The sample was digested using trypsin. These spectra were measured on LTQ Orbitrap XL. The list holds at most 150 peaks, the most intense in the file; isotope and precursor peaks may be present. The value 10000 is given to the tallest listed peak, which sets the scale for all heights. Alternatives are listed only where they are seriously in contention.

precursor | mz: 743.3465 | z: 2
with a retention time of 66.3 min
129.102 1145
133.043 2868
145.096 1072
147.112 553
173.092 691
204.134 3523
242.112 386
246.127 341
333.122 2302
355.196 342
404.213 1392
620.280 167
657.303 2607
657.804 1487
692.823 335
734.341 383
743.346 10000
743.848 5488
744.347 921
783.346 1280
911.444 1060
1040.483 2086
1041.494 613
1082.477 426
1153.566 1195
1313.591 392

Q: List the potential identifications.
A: TAC(cam)IEKYTDAEGK
Match confidence: near certain

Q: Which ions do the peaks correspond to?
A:
743.35 → precursor++
743.85 → precursor++ 13C
204.13 → y2
133.04 → Imm-C(cam)
657.30 → y11++
333.12 → b3
1040.48 → y9
657.80 → y11++ 13C
404.21 → y4
783.35 → y7
1153.57 → y10
129.10 → y1-H2O
145.10 → a2
911.44 → y8
744.35 → precursor++ 13C2
173.09 → b2
1041.49 → y9 13C
147.11 → y1
1082.48 → b9
1313.59 → y11
734.34 → precursor-H2O++
692.82 → y12++
620.28 → y6

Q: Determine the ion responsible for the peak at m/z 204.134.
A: The peak at m/z 204.134 belongs to y2, i.e. the last 2 residues (GK), charge 1+.

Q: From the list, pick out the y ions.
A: y1, y2, y4, y6, y7, y8, y9, y10, y11 and y12.

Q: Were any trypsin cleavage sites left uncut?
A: 1 skipped, after K6.

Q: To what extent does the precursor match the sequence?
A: The computed m/z is 743.3481; the error is therefore -2.2 ppm.